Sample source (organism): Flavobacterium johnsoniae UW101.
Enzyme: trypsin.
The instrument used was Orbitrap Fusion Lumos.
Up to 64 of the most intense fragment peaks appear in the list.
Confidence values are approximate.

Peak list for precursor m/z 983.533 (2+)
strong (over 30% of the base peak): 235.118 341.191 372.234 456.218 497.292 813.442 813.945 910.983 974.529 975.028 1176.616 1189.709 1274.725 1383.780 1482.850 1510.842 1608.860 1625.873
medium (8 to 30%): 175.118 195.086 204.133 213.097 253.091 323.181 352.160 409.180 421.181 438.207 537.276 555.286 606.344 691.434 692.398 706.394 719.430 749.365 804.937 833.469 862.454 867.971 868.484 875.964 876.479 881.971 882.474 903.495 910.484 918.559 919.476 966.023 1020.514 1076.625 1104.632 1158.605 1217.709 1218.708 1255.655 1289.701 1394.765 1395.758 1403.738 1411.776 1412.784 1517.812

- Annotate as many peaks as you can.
  195.086 = internal GH | 204.133 = y2+ | 235.118 = internal PH | 253.091 = internal DH | 323.181 = y3-H2O+ | 341.191 = y3+ | 352.160 = internal HVD | 372.234 = b3+ | 409.180 = internal GHVD | 438.207 = y4-H2O+ | 456.218 = y4+ | 537.276 = y5-H2O+ | 555.286 = y5+ | 606.344 = b5+ | 691.434 = a6+ | 706.394 = b13++ | 719.430 = b6+ | 749.365 = y7+ | 804.937 = b15-NH3++ | 813.442 = b15++ | 813.945 = b15++ isotope | 833.469 = b7+ | 862.454 = y8+ | 881.971 = b16++ | 882.474 = b16++ isotope | 910.484 = b17++ | 910.983 = b17++ isotope | 974.529 = p-H2O++ | 975.028 = p-NH3++ | 1020.514 = y10+ | 1076.625 = a10+ | 1104.632 = b10+ | 1189.709 = a11+ | 1217.709 = b11+ | 1218.708 = b11+ isotope | 1274.725 = b12+ | 1383.780 = a13+ | 1394.765 = b13-NH3+ | 1395.758 = b13-NH3+ isotope | 1411.776 = b13+ | 1412.784 = b13+ isotope | 1482.850 = a14+ | 1510.842 = b14+ | 1608.860 = b15-NH3+ | 1625.873 = b15+

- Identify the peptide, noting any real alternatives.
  {"RSKPHLNIGTIGHVDHGK": 0.99}

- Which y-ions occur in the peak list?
  y2, y3, y4, y5, y7, y8 and y10.